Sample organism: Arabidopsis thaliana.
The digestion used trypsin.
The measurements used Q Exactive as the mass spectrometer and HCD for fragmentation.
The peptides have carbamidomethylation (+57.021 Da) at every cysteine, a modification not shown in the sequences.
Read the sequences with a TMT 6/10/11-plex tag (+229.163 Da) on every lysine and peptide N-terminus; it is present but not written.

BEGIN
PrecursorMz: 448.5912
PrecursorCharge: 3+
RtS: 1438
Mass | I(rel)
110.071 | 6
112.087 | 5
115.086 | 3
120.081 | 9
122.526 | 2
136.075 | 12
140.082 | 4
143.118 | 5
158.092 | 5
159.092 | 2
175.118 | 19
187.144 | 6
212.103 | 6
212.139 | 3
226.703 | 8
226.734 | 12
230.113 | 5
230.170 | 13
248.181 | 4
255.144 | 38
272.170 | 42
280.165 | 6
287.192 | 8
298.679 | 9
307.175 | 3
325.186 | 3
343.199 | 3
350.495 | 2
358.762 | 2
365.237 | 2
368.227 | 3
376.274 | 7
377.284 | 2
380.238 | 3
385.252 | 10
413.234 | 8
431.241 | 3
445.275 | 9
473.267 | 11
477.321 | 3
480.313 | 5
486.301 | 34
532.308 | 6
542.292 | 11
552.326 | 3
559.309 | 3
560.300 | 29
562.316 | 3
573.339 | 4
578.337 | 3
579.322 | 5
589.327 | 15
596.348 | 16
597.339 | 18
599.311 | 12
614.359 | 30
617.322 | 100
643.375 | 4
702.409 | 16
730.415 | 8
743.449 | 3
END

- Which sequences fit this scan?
  * GWSGIQTIPR: 0.99

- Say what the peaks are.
  112.087 imm(R-NH3) | 158.092 y_1-NH3 | 159.092 imm(W) | 175.118 y_1 | 212.103 internal QT-H2O | 230.113 internal QT | 230.170 intact tag | 255.144 y_2-NH3 | 272.170 y_2 | 287.192 b_1 | 298.679 y_5-H2O(2+) | 325.186 internal IQT-H2O | 343.199 internal IQT | 368.227 y_3-NH3 | 385.252 y_3 | 445.275 a_2 | 473.267 b_2 | 486.301 y_4 | 532.308 a_3 | 542.292 b_3-H2O | 560.300 b_3 | 589.327 a_4 | 596.348 y_5-H2O | 599.311 b_4-H2O | 614.359 y_5 | 617.322 b_4

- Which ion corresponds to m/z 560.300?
  What appears at m/z 560.300 is b_3, namely the first 3 residues (GWS), charge 1+.